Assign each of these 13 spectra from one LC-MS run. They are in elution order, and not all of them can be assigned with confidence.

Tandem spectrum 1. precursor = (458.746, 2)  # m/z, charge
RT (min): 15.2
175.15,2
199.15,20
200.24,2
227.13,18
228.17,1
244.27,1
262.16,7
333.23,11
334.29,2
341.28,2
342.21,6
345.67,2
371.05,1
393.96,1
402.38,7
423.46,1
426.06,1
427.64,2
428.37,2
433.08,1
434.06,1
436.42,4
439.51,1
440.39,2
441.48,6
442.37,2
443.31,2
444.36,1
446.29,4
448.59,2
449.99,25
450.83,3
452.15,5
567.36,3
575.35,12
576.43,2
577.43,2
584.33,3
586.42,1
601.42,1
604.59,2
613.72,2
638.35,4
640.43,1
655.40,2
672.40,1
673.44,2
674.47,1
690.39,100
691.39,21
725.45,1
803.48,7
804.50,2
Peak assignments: 175.15 y1 +R | 262.16 y2 +S | 333.23 y3 +A | 575.35 y5 +NQ | 690.39 y6 +D | 345.67 y6^2+ | 803.48 y7 +L | 402.38 y7^2+ | 227.13 b2 +LL | 342.21 b3 +D | 584.33 b5 +NQ | 655.40 b6 +A | 567.36 b5-NH3 | 638.35 b6-NH3 | 199.15 a2 | 449.99 parent-H2O^2+ | 576.43 y5 isotope | 691.39 y6 isotope | 804.50 y7 isotope
Peptide: LLDNQASR
Probability: 99%
Explained intensity: 80%

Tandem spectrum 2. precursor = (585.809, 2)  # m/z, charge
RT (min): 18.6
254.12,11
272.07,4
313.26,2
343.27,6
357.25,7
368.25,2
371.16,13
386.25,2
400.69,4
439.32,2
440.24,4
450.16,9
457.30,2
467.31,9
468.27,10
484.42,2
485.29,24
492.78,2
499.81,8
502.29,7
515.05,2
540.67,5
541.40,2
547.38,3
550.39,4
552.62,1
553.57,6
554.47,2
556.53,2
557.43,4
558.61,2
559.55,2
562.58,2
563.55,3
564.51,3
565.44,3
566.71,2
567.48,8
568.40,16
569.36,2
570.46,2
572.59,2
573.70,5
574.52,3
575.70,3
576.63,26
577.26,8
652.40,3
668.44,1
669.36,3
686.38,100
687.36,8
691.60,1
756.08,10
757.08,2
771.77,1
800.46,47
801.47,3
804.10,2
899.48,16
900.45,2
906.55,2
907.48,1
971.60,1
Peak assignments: 502.29 y4 | 686.38 y6 +PS | 800.46 y7 +N | 400.69 y7^2+ | 899.48 y8 +V | 450.16 y8^2+ | 499.81 y9^2+ +V | 550.39 y10^2+ +T | 272.07 b3 +ATV | 371.16 b4 +V | 485.29 b5 +N | 254.12 b3-H2O | 467.31 b5-H2O | 468.27 b5-NH3 | 652.40 b7-NH3 | 343.27 a4 | 457.30 a5 | 576.63 parent-H2O^2+ | 687.36 y6 isotope | 801.47 y7 isotope | 900.45 y8 isotope
Peptide: ATVVNPSPTER
Probability: 99%
Explained intensity: 69%

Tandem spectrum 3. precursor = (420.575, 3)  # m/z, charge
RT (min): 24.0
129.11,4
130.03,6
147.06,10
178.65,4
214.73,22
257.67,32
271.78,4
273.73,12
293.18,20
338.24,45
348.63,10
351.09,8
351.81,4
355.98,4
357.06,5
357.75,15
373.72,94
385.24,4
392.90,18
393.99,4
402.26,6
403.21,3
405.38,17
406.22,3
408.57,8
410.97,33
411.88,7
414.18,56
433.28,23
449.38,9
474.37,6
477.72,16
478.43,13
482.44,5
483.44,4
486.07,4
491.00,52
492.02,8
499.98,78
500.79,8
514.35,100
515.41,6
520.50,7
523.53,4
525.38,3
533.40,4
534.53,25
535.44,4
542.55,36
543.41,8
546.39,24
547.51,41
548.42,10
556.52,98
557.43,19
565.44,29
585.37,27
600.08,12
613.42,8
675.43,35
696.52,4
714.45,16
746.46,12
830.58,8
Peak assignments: 147.06 y1 +K | 514.35 y5 | 257.67 y5^2+ | 585.37 y6 +A | 293.18 y6^2+ | 714.45 y7 +E | 357.75 y7^2+ | 414.18 y8^2+ +I | 433.28 b4 | 546.39 b5 +I | 273.73 b5^2+ | 675.43 b6 +E | 338.24 b6^2+ | 746.46 b7 +A | 373.72 b7^2+ | 129.11 y1-H2O | 405.38 y8-H2O^2+ or a4 | 515.41 y5 isotope
Peptide: HVPVIEAPAQAK
Probability: 90%
Explained intensity: 45%

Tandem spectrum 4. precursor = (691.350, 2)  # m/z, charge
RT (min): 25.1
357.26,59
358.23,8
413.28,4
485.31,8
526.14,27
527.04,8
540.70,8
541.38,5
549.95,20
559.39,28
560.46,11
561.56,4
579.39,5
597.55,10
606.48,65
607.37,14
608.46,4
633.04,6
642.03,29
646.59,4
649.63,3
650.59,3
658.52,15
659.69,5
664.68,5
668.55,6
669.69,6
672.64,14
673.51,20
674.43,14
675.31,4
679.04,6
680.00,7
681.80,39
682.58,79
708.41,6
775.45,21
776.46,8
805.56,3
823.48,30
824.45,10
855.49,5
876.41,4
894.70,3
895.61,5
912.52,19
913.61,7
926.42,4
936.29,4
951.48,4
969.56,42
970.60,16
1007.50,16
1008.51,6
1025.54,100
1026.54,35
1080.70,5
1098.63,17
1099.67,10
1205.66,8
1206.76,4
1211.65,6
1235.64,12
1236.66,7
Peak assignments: 357.26 y3 +PIK | 559.39 y5 +SD | 674.43 y6 +D | 775.45 y7 +T | 912.52 y8 +H | 969.56 y9 +G | 485.31 y9^2+ | 1098.63 y10 +E | 549.95 y10^2+ | 1211.65 y11 +I | 606.48 y11^2+ | 642.03 y12^2+ +A | 413.28 b4 | 708.41 b7 +GHT | 823.48 b8 +D | 1025.54 b10 +SD | 1235.64 b12 +PI | 541.38 y5-H2O | 951.48 y9-H2O | 1080.70 y10-H2O | 597.55 y11-H2O^2+ | 805.56 b8-H2O | 1007.50 b10-H2O | 579.39 a6 | 682.58 parent-H2O^2+ | 358.23 y3 isotope | 560.46 y5 isotope | 675.31 y6 isotope | 776.46 y7 isotope | 824.45 b8 isotope | 913.61 y8 isotope | 970.60 y9 isotope | 1008.51 b10-H2O isotope | 1026.54 b10 isotope | 1099.67 y10 isotope | 1236.66 b12 isotope
Peptide: VAIEGHTDSDPIK
Probability: 99%
Explained intensity: 75%

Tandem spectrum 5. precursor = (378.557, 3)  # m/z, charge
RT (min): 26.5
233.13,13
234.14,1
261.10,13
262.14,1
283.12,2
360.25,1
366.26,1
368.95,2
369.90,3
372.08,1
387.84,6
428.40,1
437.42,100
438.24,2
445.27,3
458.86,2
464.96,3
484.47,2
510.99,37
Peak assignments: 387.84 y7^2+ | 437.42 y8^2+ +V | 510.99 y9^2+ +F | 261.10 b2 +IF | 458.86 b8^2+ | 233.13 a2
Peptide: IFVGKEEIAK
Probability: 90%
Explained intensity: 88%

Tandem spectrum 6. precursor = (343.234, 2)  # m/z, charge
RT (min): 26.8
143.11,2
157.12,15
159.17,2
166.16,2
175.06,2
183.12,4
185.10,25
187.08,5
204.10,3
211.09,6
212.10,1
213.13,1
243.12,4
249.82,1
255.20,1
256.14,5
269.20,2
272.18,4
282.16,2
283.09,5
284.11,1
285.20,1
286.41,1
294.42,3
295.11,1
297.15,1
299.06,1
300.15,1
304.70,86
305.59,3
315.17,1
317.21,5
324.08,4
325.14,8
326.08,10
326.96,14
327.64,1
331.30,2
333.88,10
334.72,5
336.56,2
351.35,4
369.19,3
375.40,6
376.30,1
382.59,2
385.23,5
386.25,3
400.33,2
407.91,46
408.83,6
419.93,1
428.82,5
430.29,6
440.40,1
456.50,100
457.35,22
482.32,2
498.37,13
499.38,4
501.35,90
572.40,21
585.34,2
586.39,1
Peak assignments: 204.10 y2 +GK | 317.21 y3 +I | 430.29 y4 +L | 501.35 y5 +A | 572.40 y6 +A | 185.10 b2 +LA | 256.14 b3 +A | 369.19 b4 +L | 187.08 y2-NH3 | 157.12 a2
Peptide: LAALIGK
Probability: 80%
Competing matches: IAALLGK - 15%
Leucine and isoleucine cannot be told apart here.

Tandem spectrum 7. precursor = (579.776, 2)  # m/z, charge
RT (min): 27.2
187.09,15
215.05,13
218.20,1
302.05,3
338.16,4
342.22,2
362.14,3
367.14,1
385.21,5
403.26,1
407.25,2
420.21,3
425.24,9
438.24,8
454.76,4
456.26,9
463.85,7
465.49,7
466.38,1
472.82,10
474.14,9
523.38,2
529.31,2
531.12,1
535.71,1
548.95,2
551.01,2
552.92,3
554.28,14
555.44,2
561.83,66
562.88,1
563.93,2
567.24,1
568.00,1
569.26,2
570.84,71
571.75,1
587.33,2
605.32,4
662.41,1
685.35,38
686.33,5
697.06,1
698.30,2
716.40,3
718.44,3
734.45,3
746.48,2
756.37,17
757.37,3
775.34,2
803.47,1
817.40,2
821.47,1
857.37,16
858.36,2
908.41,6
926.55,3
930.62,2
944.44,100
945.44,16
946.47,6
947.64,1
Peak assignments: 338.16 y2 +YR | 425.24 y3 +S | 554.28 y4 +E | 685.35 y5 +M | 756.37 y6 +A | 857.37 y7 +T | 944.44 y8 +S | 472.82 y8^2+ | 529.31 y9^2+ +L | 215.05 b2 +TL | 302.05 b3 +S | 474.14 b5 +TA | 605.32 b6 +M | 734.45 b7 +E | 926.55 y8-H2O | 385.21 b4-H2O | 456.26 b5-H2O | 587.33 b6-H2O | 716.40 b7-H2O | 187.09 a2 | 570.84 parent-H2O^2+ | 555.44 y4 isotope | 686.33 y5 isotope | 757.37 y6 isotope | 858.36 y7 isotope | 945.44 y8 isotope
Peptide: TLSTAMESYR
Probability: 99%
Explained intensity: 71%

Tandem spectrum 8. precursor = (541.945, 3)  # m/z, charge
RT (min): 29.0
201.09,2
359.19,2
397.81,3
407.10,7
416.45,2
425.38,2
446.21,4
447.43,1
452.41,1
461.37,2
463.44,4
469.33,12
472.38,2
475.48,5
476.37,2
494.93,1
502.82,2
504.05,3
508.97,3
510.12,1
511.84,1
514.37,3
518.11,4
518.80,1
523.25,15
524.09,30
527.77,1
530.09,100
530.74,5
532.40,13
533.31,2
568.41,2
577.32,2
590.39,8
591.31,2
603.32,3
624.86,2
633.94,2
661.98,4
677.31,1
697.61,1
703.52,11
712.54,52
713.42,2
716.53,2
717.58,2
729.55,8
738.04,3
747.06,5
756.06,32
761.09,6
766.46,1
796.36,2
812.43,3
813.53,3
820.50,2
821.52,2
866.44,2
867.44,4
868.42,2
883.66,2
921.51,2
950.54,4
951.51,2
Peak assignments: 590.39 y5 | 703.52 y6 +I | 661.98 y11^2+ | 712.54 y12^2+ +T | 756.06 y13^2+ +S | 201.09 b2 +IS | 518.11 b9^2+ | 508.97 b9-H2O^2+ | 591.31 y5 isotope
Peptide: ISTEKFNTIDQAEK
Probability: 99%
Explained intensity: 29%

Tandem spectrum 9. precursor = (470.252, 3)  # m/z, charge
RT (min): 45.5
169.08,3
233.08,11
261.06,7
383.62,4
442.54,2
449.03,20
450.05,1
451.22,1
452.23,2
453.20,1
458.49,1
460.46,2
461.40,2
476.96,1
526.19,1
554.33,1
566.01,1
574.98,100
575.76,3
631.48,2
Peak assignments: 574.98 y10^2+ | 383.62 y10^3+ | 631.48 y11^2+ +L | 261.06 b2 +M(+15.99)L | 233.08 a2
Peptide: M(+15.99)LPVGPLMIEHR
Probability: 90%
Explained intensity: 75%

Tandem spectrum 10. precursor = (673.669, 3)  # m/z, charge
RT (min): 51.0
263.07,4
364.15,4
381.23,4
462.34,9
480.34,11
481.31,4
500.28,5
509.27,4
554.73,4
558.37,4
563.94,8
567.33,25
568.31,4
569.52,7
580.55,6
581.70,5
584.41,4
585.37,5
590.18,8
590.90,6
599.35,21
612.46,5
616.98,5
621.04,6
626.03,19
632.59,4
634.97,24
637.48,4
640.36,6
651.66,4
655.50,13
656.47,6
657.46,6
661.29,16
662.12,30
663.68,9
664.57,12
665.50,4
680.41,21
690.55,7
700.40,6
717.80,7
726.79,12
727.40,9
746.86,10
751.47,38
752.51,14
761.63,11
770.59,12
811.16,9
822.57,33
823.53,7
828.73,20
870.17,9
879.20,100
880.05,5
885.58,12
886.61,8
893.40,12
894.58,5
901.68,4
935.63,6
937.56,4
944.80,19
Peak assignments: 381.23 y3 +YAK | 480.34 y4 +V | 567.33 y5 +S | 680.41 y6 +L | 751.47 y7 +A | 822.57 y8 +A | 690.55 y13^2+ | 746.86 y14^2+ +L | 828.73 y15^2+ +Y | 879.20 y16^2+ +T | 944.80 y17^2+ +M | 263.07 b2 +MM | 364.15 b3 +T | 640.36 b5 +YL | 563.94 b9^2+ | 599.35 b10^2+ +A | 634.97 b11^2+ +A | 726.79 b13^2+ +AL | 770.59 b14^2+ +S | 462.34 y4-H2O | 870.17 y16-H2O^2+ | 509.27 b4-H2O | 661.29 b12-H2O^2+ | 893.40 y9 or b16-NH3^2+ | 481.31 y4 isotope | 568.31 y5 isotope | 752.51 y7 isotope | 823.53 y8 isotope
Peptide: MMTYLKDDQAAALSVYAK
Probability: 99%
Explained intensity: 64%

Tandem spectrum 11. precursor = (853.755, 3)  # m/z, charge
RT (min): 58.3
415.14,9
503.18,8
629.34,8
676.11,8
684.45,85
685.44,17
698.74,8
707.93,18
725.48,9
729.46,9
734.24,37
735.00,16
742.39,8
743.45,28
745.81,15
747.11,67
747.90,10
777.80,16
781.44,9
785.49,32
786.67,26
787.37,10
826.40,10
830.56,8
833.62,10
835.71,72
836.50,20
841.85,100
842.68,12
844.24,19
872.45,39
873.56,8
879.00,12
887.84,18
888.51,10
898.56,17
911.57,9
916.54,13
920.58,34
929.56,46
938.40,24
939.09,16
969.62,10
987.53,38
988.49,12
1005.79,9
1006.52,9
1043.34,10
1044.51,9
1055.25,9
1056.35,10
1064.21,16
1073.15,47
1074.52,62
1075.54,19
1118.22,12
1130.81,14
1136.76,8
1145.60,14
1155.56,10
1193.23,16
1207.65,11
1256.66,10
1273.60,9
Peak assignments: 684.45 y6 | 785.49 y7 +T | 872.45 y8 +S | 987.53 y9 +D | 1074.52 y10 +S | 1145.60 y11 +A | 1073.15 y21^2+ | 1130.81 y22^2+ +D | 415.14 b4 | 781.44 b7 +PLR | 1155.56 b11 | 1256.66 b12 +T | 707.93 b14^2+ +GT | 743.45 b15^2+ +A | 787.37 b16^2+ +S | 887.84 b18^2+ +DS | 938.40 b19^2+ +T | 1136.76 b23^2+ | 1193.23 b24^2+ +L | 1064.21 y21-H2O^2+ | 879.00 b18-H2O^2+ | 929.56 b19-H2O^2+ | 685.44 y6 isotope | 873.56 y8 isotope | 988.49 y9 isotope | 1075.54 y10 isotope
Peptide: VSLDPLRSGDDTGTASDSTPIDALR
Probability: 99%
Explained intensity: 47%

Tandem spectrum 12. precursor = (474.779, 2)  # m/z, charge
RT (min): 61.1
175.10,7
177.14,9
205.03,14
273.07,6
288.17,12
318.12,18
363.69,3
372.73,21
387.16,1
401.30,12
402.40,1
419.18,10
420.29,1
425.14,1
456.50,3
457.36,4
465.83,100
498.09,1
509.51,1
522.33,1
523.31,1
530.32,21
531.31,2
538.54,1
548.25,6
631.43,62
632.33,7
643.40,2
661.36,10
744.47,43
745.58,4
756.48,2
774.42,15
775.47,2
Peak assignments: 175.10 y1 +R | 288.17 y2 +I | 401.30 y3 +L | 530.32 y4 +E | 631.43 y5 +T | 744.47 y6 +L | 372.73 y6^2+ | 205.03 b2 +GF | 318.12 b3 +L | 419.18 b4 +T | 548.25 b5 +E | 661.36 b6 +L | 774.42 b7 +I | 363.69 y6-H2O^2+ | 643.40 b6-H2O | 177.14 a2 | 465.83 parent-H2O^2+ | 402.40 y3 isotope | 420.29 b4 isotope | 531.31 y4 isotope | 632.33 y5 isotope | 745.58 y6 isotope | 775.47 b7 isotope
Peptide: GFLTELIR
Probability: 99%
Explained intensity: 94%

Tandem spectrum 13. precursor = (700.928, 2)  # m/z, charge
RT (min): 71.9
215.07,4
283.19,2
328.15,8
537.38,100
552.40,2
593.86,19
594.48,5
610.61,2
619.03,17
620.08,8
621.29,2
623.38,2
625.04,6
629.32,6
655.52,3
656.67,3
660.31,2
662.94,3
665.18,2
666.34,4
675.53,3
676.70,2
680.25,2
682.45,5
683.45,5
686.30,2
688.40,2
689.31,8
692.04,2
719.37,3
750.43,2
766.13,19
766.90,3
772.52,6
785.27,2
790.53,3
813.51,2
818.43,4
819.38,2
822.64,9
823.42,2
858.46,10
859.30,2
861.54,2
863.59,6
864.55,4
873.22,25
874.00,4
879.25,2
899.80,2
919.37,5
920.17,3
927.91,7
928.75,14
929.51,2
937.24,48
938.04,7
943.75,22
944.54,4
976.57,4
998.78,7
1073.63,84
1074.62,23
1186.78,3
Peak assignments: 772.52 y8 | 976.57 y10 +GF | 1073.63 y11 +P | 537.38 y11^2+ | 1186.78 y12 +I | 593.86 y12^2+ | 215.07 b2 +TL | 328.15 b3 +I | 629.32 b6 +PGF | 686.30 b7 +G | 785.27 b8 +V | 858.46 a9 | 692.04 parent-H2O^2+ | 1074.62 y11 isotope
Peptide: TLIPGFGVTAALLK
Probability: 99%
Explained intensity: 47%

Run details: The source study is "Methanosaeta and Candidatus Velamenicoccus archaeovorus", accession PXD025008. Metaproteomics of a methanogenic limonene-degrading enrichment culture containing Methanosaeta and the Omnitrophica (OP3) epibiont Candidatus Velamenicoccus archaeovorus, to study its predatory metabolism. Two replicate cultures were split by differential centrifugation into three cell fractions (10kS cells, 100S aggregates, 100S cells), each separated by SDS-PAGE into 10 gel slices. The digesting enzyme was trypsin. Fragmentation was carried out by CID, with LTQ Orbitrap Velos as the instrument. Fragment masses are of low resolution, good to about 0.5 m/z.